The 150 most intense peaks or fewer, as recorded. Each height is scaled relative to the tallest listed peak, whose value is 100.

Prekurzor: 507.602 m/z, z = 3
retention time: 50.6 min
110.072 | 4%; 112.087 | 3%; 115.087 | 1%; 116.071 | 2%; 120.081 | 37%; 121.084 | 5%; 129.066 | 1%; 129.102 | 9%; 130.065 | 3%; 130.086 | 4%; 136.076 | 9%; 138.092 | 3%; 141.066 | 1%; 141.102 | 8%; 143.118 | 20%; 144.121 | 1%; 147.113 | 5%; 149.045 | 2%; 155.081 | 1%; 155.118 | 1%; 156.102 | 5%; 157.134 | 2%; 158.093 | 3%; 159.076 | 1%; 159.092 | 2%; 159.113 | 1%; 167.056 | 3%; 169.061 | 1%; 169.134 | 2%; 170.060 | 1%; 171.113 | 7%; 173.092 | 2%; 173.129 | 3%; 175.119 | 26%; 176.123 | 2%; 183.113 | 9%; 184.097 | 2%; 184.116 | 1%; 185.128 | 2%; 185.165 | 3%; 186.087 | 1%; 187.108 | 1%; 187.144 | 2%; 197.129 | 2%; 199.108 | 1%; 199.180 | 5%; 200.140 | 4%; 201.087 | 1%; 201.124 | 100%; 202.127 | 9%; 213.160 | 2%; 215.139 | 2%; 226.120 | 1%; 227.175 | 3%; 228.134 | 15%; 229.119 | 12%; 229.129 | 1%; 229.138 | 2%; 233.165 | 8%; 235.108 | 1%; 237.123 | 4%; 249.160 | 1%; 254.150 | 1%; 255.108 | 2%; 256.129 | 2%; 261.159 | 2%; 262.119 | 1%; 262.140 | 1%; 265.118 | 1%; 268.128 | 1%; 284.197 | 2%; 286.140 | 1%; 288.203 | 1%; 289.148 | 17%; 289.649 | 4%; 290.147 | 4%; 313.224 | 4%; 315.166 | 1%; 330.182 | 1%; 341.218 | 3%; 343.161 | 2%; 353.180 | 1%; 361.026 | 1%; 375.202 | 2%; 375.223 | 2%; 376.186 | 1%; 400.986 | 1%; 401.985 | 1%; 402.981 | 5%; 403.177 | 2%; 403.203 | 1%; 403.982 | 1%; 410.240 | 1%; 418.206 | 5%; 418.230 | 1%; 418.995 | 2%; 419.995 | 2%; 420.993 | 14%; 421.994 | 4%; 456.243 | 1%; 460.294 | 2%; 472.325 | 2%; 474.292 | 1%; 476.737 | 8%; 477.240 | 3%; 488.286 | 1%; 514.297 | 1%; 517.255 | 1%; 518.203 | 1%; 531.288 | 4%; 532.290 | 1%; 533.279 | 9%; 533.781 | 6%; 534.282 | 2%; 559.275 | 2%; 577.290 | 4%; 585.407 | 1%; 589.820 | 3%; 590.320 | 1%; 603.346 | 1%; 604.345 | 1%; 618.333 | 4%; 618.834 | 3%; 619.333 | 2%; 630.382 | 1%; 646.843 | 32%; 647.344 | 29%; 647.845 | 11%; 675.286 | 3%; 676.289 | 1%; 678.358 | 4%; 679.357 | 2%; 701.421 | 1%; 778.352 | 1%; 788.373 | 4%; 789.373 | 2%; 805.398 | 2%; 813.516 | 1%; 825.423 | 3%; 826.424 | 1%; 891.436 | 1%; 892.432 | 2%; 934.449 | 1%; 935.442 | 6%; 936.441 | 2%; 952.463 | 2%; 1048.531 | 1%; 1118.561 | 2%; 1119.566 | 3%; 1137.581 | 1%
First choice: DLGGLIFIDMRDR [firm, 99%]
Calculated monoisotopic mass: 1519.7817 Da; Bond coverage: 9 of 12; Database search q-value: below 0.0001; From protein: Aspartate--tRNA ligase (aspS, B6EGJ1); Residues the ladder does not order: D1-L2, I8-D9, M10-R11
Assigned peaks: 175.119: y1, 290.147: y2, 577.290: y4, 289.148: y4^2+, 805.398: y6, 403.203: y6^2+, 952.463: y7, 476.737: y7^2+, 533.279: y8^2+, 589.820: y9^2+, 618.333: y10^2+, 646.843: y11^2+, 229.119: b2, 286.140: b3, 343.161: b4, 456.243: b5, 158.093: y1-17, 559.275: y4-18, 675.286: y5-17, 788.373: y6-17, 934.449: y7-18, 935.442: y7-17, 1048.531: y8-17, 268.128: b3-18, 201.124: a2, 315.166: a4, 143.118: internal LG-28, 171.113: internal LG, 199.180: internal LI-28, 227.175: internal LI, 228.134: internal LGG, 233.165: internal IF-28, 261.159: internal IF, 284.197: internal GLI, 341.218: internal LGGL, 376.186: internal FID, 403.177: internal DMR, 518.203: internal DMRD, 112.087: imm R-17, 120.081: imm F, 121.084: imm F iso1, 144.121: internal LG-28 iso1, 176.123: y1 iso1, 202.127: a2 iso1, 229.138: internal LGG iso1, 289.649: y4^2+ iso1, 477.240: y7^2+ iso1, 533.781: y8^2+ iso1, 534.282: y8^2+ iso2, 590.320: y9^2+ iso1, 618.834: y10^2+ iso1, 619.333: y10^2+ iso2, 647.344: y11^2+ iso1, 647.845: y11^2+ iso2, 676.289: y5-17 iso1, 789.373: y6-17 iso1, 936.441: y7-17 iso1

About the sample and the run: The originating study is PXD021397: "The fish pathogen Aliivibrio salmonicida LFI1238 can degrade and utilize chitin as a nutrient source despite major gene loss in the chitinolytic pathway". The sample comes from Aliivibrio salmonicida LFI1238. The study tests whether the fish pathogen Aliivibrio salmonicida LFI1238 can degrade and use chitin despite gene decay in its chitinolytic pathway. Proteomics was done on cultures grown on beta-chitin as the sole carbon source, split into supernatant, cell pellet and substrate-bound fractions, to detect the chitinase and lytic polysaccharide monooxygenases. Recorded for this sample: strain: LFI1238; medium: minimal medium with 1% beta-chitin as sole carbon source; time: mid-exponential phase. Enzymatic digestion was performed using trypsin. Tandem mass spectra were obtained on Q Exactive by means of HCD fragmentation.